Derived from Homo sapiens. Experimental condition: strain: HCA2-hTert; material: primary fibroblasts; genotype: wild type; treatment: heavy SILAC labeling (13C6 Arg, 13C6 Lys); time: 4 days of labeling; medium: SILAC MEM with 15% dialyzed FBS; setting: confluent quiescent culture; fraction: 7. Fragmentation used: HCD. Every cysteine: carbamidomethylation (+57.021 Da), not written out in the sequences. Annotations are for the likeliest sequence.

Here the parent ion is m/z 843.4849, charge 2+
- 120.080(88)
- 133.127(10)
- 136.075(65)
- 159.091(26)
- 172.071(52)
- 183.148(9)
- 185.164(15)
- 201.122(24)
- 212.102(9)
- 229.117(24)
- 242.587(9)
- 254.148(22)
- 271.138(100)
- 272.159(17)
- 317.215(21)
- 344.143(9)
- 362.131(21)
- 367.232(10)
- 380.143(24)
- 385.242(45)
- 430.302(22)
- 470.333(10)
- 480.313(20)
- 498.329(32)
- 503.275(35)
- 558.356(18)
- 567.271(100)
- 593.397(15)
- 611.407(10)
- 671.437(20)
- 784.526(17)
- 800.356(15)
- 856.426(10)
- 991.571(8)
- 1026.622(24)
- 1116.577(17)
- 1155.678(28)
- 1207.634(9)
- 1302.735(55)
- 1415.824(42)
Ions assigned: y3 +GLK (317.22), y4 +I (430.30), y5 +Q (558.36), y6 +L (671.44), y7 +L (784.53), y9 +NQ (1026.62), y10 +E (1155.68), y11 +F (1302.74), y12 +L (1415.82), b2 +NG (172.07), b3 +V (271.14), imm. F (120.08)
Best match: NGVLFENQLLQIGLK (99%)
Mods: none; Calculated mass: 1684.9512 Da; Mass error: +2.4 ppm; Explained intensity: 44%; Protein match: AP-2 complex subunit alpha-2 (AP2A2, O94973); Residues whose order the peaks leave open: N1-G2, N7-Q8, G13-K15